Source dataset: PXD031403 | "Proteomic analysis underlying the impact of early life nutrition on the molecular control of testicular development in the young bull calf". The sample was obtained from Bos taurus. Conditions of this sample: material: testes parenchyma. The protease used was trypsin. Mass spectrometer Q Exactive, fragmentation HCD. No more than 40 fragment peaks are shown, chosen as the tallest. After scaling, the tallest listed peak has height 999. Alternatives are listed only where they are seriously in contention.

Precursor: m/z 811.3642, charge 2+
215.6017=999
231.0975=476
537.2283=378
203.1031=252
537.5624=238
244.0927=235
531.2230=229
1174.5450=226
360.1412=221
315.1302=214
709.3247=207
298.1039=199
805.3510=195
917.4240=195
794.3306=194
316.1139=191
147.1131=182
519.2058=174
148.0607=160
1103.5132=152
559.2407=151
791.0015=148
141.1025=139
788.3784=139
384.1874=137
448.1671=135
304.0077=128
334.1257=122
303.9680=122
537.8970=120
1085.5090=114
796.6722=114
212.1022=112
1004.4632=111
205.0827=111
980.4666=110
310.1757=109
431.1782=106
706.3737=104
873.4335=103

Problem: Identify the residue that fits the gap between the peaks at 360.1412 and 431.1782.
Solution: That is a gap of 71.0370, so it matches alanine (A) (residue mass 71.0371).

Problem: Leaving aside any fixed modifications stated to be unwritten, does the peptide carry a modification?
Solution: No.

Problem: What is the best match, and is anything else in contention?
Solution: TEEAQKTESVANEGE (almost certain, 99%)

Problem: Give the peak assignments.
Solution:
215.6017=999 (?)
231.0975=476 (b2)
537.2283=378 (?)
203.1031=252 (a2)
537.5624=238 (?)
244.0927=235 (int NE)
531.2230=229 (?)
1174.5450=226 (b11)
360.1412=221 (b3)
315.1302=214 (int ANE)
709.3247=207 (b13²⁺)
298.1039=199 (?)
805.3510=195 (?)
917.4240=195 (b8)
794.3306=194 (?)
316.1139=191 (y3-H2O)
147.1131=182 (?)
519.2058=174 (y5)
148.0607=160 (y1)
1103.5132=152 (b10)
559.2407=151 (b5)
791.0015=148 (?)
141.1025=139 (?)
788.3784=139 (b7)
384.1874=137 (?)
448.1671=135 (y4)
304.0077=128 (?)
334.1257=122 (y3)
303.9680=122 (?)
537.8970=120 (?)
1085.5090=114 (b10-H2O)
796.6722=114 (?)
212.1022=112 (?)
1004.4632=111 (b9)
205.0827=111 (y2)
980.4666=110 (?)
310.1757=109 (?)
431.1782=106 (b4)
706.3737=104 (?)
873.4335=103 (?)

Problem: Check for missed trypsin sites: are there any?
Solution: The number of missed sites is 1: after K6.

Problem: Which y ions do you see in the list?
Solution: y1, y2, y3, y4 and y5.